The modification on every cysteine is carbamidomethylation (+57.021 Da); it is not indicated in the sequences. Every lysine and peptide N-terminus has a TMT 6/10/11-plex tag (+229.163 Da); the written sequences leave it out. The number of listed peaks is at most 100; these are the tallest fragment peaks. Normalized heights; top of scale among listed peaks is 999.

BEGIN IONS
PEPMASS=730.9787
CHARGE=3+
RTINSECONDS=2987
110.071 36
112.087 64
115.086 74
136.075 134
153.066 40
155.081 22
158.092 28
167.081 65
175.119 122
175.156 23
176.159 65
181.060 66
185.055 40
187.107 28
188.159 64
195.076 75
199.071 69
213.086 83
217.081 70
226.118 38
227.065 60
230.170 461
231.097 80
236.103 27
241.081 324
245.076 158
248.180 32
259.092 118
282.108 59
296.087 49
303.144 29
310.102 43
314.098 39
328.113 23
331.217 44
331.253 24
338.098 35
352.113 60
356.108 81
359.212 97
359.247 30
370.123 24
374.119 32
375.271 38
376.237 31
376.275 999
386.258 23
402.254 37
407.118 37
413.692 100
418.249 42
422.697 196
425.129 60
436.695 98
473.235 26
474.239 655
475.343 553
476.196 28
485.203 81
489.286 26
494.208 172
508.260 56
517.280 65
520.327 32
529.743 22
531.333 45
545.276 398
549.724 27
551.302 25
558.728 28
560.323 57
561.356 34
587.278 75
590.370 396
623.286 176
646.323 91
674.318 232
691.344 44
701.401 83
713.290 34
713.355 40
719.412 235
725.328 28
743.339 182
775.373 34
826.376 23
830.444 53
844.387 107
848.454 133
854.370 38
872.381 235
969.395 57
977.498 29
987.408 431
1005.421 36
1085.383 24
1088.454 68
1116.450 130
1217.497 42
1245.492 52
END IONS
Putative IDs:
1) EDAES(ph)EDEEEEDVK | 99%
PTMs: phosphorylation on S5; Theoretical neutral mass: 2189.9143 Da; Error: +0.0 ppm; Explained intensity: 64%; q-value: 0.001; Protein match: Nucleophosmin (NPM1, P06748); Position in protein: 121-134; Termini: one end was not made by the enzyme; Residues whose order the peaks leave open: S5-D7
Fragment matches: internal-ED-28 = 217.081, internal-ED-18 = 227.065, cleaved tag = 230.170, internal-EE-28 = 231.097, internal-EE-18 = 241.081, internal-ED = 245.076, internal-EE = 259.092, a1 = 331.217, internal-EDE-18 = 356.108, b1 = 359.212, y1-17 = 359.247, internal-EDE = 374.119, y1 = 376.275, b2 = 474.239, y2 = 475.343, a3 = 517.280, b3 = 545.276, y3 = 590.370, a4 = 646.323, b4 = 674.318, y4-18 = 701.401, y4 = 719.412, b5-98 = 743.339, y5-18 = 830.444, y5 = 848.454, b6-98 = 872.381, y6 = 977.498, b7-98 = 987.408, b7 = 1085.383, b8-98 = 1116.450, b9-98 = 1245.492

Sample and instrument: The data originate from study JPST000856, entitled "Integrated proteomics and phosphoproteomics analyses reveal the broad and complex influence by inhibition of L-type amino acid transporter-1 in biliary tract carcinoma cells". Taxon: Homo sapiens. Sample details: strain: KKU-100; material: biliary tract cancer cells; extract: IMAC phosphopeptide enrichment. Protein digestion was performed with trypsin. Recorded on Q Exactive.